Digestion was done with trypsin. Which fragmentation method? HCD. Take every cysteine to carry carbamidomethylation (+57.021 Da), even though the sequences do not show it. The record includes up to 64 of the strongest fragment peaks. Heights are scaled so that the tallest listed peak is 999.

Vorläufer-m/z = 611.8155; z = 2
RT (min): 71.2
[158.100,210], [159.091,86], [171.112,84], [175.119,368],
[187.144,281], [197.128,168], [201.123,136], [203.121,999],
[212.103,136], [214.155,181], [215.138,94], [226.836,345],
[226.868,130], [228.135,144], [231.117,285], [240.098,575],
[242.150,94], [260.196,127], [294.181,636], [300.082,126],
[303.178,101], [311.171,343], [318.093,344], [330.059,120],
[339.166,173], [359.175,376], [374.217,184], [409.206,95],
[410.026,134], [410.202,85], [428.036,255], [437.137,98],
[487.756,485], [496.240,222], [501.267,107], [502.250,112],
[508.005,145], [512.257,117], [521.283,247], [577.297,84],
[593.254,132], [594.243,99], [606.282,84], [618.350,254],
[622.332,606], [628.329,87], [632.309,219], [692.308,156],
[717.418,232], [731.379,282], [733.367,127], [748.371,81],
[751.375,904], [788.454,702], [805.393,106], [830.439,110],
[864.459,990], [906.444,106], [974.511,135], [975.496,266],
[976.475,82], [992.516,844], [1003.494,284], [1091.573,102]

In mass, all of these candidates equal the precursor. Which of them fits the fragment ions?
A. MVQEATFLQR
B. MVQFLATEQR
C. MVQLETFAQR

Candidate C. Tally of matched b and y ions: 7 for A, 7 for B and 10 for C.

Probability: 99%
Annotation:
175.12,y1
203.12,a2
214.16,internal QL-CO
228.14,internal VQ
231.12,b2
242.15,internal QL
303.18,y2
359.18,b3
374.22,y3
487.76,y8-H2O^2
521.28,y4
622.33,y5
733.37,y6-H2O
751.38,y6
864.46,y7
974.51,y8-H2O
975.50,y8-NH3
992.52,y8